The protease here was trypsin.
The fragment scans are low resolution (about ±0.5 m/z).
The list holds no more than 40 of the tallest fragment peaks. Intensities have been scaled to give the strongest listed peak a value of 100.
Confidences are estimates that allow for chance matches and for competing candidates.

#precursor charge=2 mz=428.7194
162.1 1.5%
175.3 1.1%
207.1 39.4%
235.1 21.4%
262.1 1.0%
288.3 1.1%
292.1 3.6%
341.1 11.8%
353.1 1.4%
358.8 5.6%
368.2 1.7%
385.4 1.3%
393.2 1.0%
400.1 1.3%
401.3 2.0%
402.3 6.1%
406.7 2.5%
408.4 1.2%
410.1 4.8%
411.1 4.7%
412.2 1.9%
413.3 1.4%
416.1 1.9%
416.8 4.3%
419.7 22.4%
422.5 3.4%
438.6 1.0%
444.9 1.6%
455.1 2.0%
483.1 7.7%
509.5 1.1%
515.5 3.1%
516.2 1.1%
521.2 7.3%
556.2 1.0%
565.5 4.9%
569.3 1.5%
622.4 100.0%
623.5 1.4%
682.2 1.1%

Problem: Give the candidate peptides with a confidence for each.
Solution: SFGYNLR (firm, 99%)

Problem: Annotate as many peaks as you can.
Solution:
a2: 207.1
b2: 235.1
b3: 292.1
y3: 402.3
prec-H2O 2+: 419.7
y4: 565.5
y5: 622.4
y5 13C: 623.5

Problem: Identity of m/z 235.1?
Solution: The ion observed at m/z 235.1 is b2. It represents the first 2 residues (SF), charge 1+.

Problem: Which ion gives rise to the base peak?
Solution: m/z 622.4 is identified as y5, representing the last 5 residues (GYNLR), charge 1+.